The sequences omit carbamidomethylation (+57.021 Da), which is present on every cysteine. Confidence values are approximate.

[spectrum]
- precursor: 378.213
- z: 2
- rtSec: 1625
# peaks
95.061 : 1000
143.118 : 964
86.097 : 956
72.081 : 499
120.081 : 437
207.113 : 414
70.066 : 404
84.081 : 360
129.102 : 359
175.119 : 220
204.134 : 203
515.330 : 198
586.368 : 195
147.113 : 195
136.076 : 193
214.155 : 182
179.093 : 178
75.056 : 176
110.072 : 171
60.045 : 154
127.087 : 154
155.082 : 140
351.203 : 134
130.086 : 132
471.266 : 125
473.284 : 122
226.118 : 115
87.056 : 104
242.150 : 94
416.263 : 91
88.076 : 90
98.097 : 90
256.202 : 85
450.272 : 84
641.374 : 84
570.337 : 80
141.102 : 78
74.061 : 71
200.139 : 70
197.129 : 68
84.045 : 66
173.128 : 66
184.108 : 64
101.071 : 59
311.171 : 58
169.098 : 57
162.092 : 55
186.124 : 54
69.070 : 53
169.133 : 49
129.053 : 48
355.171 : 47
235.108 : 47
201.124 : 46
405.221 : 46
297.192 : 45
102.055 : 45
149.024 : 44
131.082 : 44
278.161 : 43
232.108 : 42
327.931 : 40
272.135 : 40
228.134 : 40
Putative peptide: APVFHGK
Confidence: about even
Other contenders: GAGPGGALR, less likely
More than one sequence is compatible with the scan.
Measured neutral mass: 754.411 Da
Interpreted peaks, assuming the first: 70.066 -> immonium P; 72.081 -> immonium V; 84.081 -> immonium K-NH3; 110.072 -> immonium H; 120.081 -> immonium F; 129.102 -> y1-H2O; 130.086 -> y1-NH3; 141.102 -> a2; 147.113 -> y1; 169.098 -> b2; 186.124 -> y2-H2O; 204.134 -> y2

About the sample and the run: The sample: material: lung. Peptides were generated by digestion with trypsin. The data were collected using HCD fragmentation.